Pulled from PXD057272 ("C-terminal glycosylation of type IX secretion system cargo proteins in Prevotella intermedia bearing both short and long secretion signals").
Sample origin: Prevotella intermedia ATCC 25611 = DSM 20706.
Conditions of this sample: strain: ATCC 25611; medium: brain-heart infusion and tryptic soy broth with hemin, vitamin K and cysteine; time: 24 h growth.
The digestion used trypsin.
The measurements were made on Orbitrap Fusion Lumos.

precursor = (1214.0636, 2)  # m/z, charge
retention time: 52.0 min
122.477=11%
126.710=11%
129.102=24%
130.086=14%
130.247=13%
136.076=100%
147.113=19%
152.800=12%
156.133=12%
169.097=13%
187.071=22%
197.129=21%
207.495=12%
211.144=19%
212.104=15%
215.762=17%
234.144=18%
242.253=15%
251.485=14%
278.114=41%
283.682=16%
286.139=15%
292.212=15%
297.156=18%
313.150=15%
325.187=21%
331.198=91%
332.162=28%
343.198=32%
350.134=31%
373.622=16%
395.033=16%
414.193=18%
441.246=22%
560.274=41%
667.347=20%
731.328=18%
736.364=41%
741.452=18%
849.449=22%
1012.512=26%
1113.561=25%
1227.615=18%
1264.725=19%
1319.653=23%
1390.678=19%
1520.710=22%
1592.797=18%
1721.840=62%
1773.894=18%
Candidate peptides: {"GEYNPSFLDYQTYLSW(+3.99)QPSK": "toss-up, 40%"}
Neutral mass: 2426.113 Da
Ion assignments: {"immonium Y": 136.076, "y3": 331.198, "y6": 736.364, "int. PSFLD": 560.274, "b3": 350.134, "int. PSF": 332.162, "y8": 1012.512, "y9": 1113.561, "y1-H2O": 129.102, "b2": 187.071, "y4-H2O": 441.246, "y7": 849.449, "y1": 147.113, "y2": 234.144, "int. QPS": 313.150, "y1-NH3": 130.086}